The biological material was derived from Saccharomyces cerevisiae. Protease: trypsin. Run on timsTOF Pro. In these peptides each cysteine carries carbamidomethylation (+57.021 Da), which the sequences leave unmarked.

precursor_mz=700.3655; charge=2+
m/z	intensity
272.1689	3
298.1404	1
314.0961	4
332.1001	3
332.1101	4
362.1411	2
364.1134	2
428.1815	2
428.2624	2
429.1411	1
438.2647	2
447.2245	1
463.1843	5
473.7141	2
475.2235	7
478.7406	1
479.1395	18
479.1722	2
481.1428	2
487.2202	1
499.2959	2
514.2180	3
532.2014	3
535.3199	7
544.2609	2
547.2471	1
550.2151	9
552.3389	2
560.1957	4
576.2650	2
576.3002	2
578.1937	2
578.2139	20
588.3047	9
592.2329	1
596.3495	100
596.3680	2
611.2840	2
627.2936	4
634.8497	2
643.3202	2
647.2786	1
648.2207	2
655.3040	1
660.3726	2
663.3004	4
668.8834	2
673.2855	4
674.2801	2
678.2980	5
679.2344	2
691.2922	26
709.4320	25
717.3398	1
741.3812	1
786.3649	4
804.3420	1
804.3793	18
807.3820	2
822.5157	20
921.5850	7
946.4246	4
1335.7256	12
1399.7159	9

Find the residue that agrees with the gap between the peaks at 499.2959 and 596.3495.
Gap 97.0536: proline (P), residue mass 97.0528.

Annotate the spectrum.
* 596.3495 = y6
* 691.2922 = b6
* 709.4320 = y7
* 822.5157 = y8
* 578.2139 = b5
* 804.3793 = b7
* 479.1395 = b4
* 550.2151 = a5
* 1399.7159 = precursor
* 921.5850 = y9
* 475.2235 = internal DM[Oxidation]VL
* 463.1843 = internal TDM[Oxidation]V
* 663.3004 = a6
* 627.2936 = b6-CH4SO
* 314.0961 = b3-H2O
* 332.1101 = b3
* 673.2855 = b6-H2O
* 560.1957 = b5-H2O
* 786.3649 = b7-H2O
* 272.1689 = y2
* 428.2624 = y4
* 364.1134 = internal TDM[Oxidation]
* 499.2959 = y5

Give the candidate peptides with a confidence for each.
DTDM[Oxidation]VLIPAGVPR [99%]

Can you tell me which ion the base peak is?
m/z 596.3495 is labelled y6, which refers to the last 6 residues (PAGVPR), charge 1+.

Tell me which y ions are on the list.
y2, y4, y5, y6, y7, y8 and y9.

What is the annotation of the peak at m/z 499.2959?
The peak at m/z 499.2959 comes from y5, that is, the last 5 residues (AGVPR), charge 1+.

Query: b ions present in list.
b3, b4, b5, b6 and b7.